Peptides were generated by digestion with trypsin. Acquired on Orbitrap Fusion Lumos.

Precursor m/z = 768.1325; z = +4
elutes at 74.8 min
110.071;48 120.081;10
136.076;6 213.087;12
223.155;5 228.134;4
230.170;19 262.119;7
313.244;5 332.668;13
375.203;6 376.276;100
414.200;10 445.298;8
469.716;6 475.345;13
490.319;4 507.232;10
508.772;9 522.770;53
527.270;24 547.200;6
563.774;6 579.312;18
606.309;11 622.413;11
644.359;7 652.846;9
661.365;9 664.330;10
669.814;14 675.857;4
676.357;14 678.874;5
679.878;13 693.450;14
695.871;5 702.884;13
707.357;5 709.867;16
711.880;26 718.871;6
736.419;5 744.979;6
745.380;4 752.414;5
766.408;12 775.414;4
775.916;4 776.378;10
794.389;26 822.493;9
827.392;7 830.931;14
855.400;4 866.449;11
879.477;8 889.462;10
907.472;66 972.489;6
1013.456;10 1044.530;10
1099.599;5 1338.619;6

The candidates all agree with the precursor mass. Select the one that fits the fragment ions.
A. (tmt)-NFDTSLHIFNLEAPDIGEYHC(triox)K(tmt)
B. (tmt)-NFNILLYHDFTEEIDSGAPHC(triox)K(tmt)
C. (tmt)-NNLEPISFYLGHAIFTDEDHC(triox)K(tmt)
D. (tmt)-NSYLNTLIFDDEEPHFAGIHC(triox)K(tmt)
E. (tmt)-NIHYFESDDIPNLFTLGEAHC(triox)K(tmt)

A = (tmt)-NFDTSLHIFNLEAPDIGEYHC(triox)K(tmt). For the b and y ions, the match counts are 24 for A, 4 for B, 4 for C, 4 for D and 4 for E.

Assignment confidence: 0.90
Annotation: {"immonium H": 110.071, "immonium F": 120.081, "immonium Y": 136.076, "internal-PD": 213.087, "internal-NL": 228.134, "whole tag": 230.170, "internal-FN": 262.119, "y3++": 332.668, "internal-IFN": 375.203, "y1": 376.276, "y4++": 414.200, "y5-H2O++": 469.716, "y6++": 507.232, "b7++": 522.770, "y2": 527.270, "y7++": 563.774, "b8++": 579.312, "b3": 606.309, "b9++": 652.846, "y3": 664.330, "y9++": 669.814, "b4": 707.357, "b10++": 709.867, "b11++": 766.408, "b5-H2O": 776.378, "b5": 794.389, "y4": 827.392, "b12++": 830.931, "b13++": 866.449, "a6": 879.477, "b6-H2O": 889.462, "b6": 907.472, "b15++": 972.489, "y6": 1013.456, "b7": 1044.530, "y9": 1338.619}